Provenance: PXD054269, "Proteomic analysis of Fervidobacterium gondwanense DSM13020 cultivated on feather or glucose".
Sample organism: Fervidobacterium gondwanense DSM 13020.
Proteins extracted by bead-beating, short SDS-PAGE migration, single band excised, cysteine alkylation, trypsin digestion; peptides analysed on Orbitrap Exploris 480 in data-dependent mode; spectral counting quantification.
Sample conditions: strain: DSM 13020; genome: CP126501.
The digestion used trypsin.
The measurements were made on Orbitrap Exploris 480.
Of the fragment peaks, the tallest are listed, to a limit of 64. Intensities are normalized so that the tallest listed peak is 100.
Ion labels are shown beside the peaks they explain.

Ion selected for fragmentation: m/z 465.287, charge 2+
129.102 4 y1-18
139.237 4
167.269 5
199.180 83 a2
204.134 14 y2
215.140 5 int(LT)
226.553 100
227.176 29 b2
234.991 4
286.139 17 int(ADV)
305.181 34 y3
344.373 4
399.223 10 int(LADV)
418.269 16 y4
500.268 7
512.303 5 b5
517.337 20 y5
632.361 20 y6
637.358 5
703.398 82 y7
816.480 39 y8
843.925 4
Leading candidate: ILADVLTGK, probability 99%
Mods: none
Elemental formula: C42H76N10O13
Share of listed intensity explained: 74%
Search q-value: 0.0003